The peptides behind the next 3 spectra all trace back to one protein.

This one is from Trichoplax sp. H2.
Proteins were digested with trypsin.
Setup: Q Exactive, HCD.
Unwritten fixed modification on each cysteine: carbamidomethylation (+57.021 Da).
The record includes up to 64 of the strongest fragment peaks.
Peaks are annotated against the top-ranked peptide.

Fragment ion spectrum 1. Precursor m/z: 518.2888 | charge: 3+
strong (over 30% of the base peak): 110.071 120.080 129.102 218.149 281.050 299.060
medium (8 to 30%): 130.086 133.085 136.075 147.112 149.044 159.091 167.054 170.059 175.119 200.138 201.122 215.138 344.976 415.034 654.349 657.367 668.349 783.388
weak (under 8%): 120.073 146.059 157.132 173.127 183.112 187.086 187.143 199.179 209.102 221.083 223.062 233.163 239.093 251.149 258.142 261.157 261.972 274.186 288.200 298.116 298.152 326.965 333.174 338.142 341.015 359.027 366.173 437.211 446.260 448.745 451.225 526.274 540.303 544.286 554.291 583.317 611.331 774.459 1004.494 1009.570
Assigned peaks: 147.112 y_1, 218.149 y_2, 333.174 y_3, 446.260 y_4, 583.317 y_5, 654.349 y_6, 783.388 y_7, 448.745 y_8^2, 1009.570 y_9, 544.286 b_4, 657.367 b_5, 554.291 b_9^2, 668.349 b_11^2, 129.102 y_1-H2O, 130.086 y_1-NH3, 200.138 y_2-H2O, 201.122 y_2-NH3, 611.331 y_11-NH3^2, 298.152 b_2-NH3, 526.274 b_4-H2O, 338.142 EAH internal, 366.173 HID internal, 437.211 AHID internal, 451.225 IEAH internal, 110.071 imm H, 159.091 imm W
Candidates, best first:
1. KWQTLIEAHIDAK (fairly confident)

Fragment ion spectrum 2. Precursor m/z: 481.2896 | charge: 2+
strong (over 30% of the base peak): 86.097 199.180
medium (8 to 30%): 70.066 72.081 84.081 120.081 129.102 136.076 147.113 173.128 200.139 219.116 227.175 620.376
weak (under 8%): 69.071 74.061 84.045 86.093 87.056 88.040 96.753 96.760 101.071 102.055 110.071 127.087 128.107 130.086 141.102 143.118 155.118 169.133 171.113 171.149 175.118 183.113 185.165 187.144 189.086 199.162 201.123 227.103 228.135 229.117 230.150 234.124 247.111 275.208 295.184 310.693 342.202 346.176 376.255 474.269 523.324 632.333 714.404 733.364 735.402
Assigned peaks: 147.113 y_1, 275.208 y_2, 376.255 y_3, 523.324 y_4, 620.376 y_5, 310.693 y_5^2, 735.402 y_6, 227.175 b_2, 342.202 b_3, 129.102 y_1-H2O, 130.086 y_1-NH3, 199.180 a_2, 201.123 ID-CO internal, 229.117 ID internal, 230.150 TK internal, 346.176 PFT internal, 474.269 PFTK internal, 70.066 imm P, 74.061 imm T, 84.081 imm K-NH3, 86.097 imm L/I, 88.040 imm D, 120.081 imm F
Candidates, best first:
1. IIDPFTKK (confident)

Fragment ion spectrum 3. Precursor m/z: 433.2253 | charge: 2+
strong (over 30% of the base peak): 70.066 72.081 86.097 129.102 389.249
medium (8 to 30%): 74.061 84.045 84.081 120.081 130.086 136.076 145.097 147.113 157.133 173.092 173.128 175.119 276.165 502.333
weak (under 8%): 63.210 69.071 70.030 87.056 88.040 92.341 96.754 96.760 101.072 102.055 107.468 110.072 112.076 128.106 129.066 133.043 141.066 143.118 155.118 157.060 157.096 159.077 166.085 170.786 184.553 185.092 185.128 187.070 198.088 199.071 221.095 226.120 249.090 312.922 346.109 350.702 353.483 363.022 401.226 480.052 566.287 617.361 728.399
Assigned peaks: 175.119 y_1, 276.165 y_2, 389.249 y_3, 502.333 y_4, 617.361 y_5, 249.090 b_2, 350.702 y_6-H2O^2, 185.092 b_2-CH4SO, 346.109 b_3-H2O, 221.095 a_2, 401.226 parent-CH4SO^2, 74.061 imm T, 86.097 imm L/I, 88.040 imm D
Candidates, best first:
1. M[Oxidation]TDIITR (confident)

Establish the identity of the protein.
Small ribosomal subunit protein eS1 (TRIADDRAFT_36460, B3S6Y0, Trichoplax adhaerens).

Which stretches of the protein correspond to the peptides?
IIDPFTKK (20-27), KWQTLIEAHIDAK (115-127), MTDIITR (167-173).

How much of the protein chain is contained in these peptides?
They cover 28 of 258 residues (11%).